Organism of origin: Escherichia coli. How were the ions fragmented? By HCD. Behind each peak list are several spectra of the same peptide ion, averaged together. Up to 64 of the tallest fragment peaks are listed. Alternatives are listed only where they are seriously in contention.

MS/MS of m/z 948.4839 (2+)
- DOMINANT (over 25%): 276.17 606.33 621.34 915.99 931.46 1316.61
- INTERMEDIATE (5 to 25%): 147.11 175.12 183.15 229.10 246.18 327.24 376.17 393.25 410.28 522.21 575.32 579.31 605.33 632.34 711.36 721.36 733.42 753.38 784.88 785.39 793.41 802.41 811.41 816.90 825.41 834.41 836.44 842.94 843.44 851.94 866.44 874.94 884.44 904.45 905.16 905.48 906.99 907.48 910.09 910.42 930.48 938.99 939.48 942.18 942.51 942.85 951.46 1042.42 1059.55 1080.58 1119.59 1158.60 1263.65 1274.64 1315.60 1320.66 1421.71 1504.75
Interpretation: KVVM(+15.99)TGPSKDN(+0.98)TPMFVK 99%
PTMs: oxidation on M4 and deamidation on N11 | Calculated monoisotopic mass: 1894.9533 Da | Explained intensity: 16% | Backbone bonds with an ion: 9 of 16 | Species: Escherichia coli | Residues the ladder does not order: M4-T5, P7-D10, N11-T12, P13-M14
Peak labels: 147.11 [y1], 246.18 [y2], 327.24 [b3], 393.25 [y3], 410.28 [b4-CH4SO], 575.32 [b5], 621.34 [y5], 632.34 [b6], 816.90 [b15-H2O^2+], 866.44 [b16-H2O^2+], 884.44 [y16^2+], 939.48 [p-H2O^2+], 1059.55 [b10]